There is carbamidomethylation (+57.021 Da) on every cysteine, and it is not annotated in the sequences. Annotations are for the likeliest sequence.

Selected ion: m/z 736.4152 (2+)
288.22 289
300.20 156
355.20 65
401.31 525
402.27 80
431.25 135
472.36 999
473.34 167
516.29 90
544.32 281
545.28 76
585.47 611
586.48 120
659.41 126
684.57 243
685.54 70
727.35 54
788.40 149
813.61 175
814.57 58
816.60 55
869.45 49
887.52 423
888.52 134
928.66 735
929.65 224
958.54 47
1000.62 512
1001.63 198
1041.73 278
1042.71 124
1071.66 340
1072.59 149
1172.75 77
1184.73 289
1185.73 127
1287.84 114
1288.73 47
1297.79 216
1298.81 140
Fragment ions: 288.22 [y2 +IR]; 401.31 [y3 +L]; 472.36 [y4 +A]; 585.47 [y5 +I]; 684.57 [y6 +V]; 813.61 [y7 +E]; 928.66 [y8 +D]; 1041.73 [y9 +L]; 1172.75 [y10 +M]; 1287.84 [y11 +D]; 300.20 [b3 +ALD]; 431.25 [b4 +M]; 544.32 [b5 +L]; 659.41 [b6 +D]; 788.40 [b7 +E]; 887.52 [b8 +V]; 1000.62 [b9 +I]; 1071.66 [b10 +A]; 1184.73 [b11 +L]; 1297.79 [b12 +I]; 869.45 [b8-H2O]; 516.29 [a5]; 727.35 [p-H2O^2]; 402.27 [y3+i]; 473.34 [y4+i]; 545.28 [b5+i]; 586.48 [y5+i]; 685.54 [y6+i]; 814.57 [y7+i]; 888.52 [b8+i]; 929.65 [y8+i]; 1001.63 [b9+i]; 1042.71 [y9+i]; 1072.59 [b10+i]; 1185.73 [b11+i]; 1288.73 [y11+i]; 1298.81 [b12+i]
ID: ALDMLDEVIALIR (0.99)
Modifications: none; Theoretical neutral mass: 1470.8116 Da; Mass error: +2.9 ppm; Cleavages seen: 11 of 12; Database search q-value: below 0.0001; Protein match: DNA gyrase subunit A (gyrA, U1FDX8); Location: 408-420; Protein's organism: Cutibacterium granulosum; Precursor neutral mass: 1470.816 Da

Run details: Biological source: Cutibacterium granulosum DSM 20700. Cleavage enzyme: trypsin. Instrument: Orbitrap Fusion Lumos (fragmentation by CID). Fragment m/z values are accurate only to about 0.5.